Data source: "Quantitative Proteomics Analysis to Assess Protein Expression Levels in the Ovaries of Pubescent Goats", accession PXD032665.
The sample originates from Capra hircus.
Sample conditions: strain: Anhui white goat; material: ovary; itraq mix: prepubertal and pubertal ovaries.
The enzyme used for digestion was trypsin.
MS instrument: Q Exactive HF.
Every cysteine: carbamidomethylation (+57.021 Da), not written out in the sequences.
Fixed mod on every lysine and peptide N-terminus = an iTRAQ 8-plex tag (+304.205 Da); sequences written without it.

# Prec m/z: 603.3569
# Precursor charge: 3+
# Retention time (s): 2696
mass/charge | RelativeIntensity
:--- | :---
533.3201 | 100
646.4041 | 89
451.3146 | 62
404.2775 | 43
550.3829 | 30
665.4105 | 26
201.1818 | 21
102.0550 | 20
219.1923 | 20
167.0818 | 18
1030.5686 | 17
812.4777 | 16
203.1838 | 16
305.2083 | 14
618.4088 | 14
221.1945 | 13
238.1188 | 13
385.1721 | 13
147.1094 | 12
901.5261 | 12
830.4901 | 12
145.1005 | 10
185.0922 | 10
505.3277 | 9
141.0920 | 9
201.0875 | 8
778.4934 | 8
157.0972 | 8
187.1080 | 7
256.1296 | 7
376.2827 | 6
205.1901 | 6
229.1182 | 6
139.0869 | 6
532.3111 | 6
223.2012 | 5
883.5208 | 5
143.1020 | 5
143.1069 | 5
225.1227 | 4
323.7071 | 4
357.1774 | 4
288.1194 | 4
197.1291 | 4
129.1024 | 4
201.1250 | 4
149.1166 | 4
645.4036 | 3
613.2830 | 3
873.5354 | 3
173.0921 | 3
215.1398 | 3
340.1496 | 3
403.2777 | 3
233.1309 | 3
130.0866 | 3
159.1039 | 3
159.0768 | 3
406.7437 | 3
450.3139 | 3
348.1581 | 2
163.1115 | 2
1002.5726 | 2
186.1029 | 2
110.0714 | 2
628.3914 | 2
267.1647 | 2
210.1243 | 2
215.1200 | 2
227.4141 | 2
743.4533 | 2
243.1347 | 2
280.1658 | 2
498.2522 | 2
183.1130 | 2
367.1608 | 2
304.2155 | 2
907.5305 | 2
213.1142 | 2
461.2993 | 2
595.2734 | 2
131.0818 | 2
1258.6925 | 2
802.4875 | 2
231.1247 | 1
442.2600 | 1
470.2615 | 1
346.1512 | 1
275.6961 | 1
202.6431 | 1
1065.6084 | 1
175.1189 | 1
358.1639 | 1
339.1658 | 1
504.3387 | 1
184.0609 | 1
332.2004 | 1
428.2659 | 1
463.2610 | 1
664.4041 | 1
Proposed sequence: VELPSAELDVK
Estimated confidence: 99%
Modifications: only the fixed ones; Formula: C67[13C]14H138N18[15N]2O25; Calculated monoisotopic mass: 1807.0552 Da; Taxon: Capra hircus; Neutral mass: 1807.049 Da; Order taken from the database: none
Annotation: {"533.3201": "b2", "646.4041": "b3", "451.3146": "y1", "404.2775": "b1", "550.3829": "y2", "665.4105": "y3", "102.0550": "E immonium", "167.0818": "int PS-H2O", "1030.5686": "b7", "812.4777": "b5-H2O", "305.2083": "cleaved tag", "618.4088": "a3", "238.1188": "int PSA-H2O", "385.1721": "int PSAE", "901.5261": "b6", "830.4901": "b5", "185.0922": "int PS", "505.3277": "a2", "201.0875": "int AE", "778.4934": "y4", "157.0972": "int PS-CO", "256.1296": "int PSA", "376.2827": "a1", "229.1182": "int LD", "883.5208": "b6-H2O", "225.1227": "int EL-H2O", "288.1194": "int SAE", "613.2830": "int PSAELD", "873.5354": "a6", "173.0921": "int AE-CO", "215.1398": "int EL-CO", "159.0768": "int SA", "1002.5726": "a7", "628.3914": "b3-H2O", "743.4533": "b4", "243.1347": "int EL", "498.2522": "int PSAEL", "907.5305": "y5", "131.0818": "int SA-CO", "1258.6925": "b9", "802.4875": "a5", "275.6961": "y2++", "1065.6084": "y7"}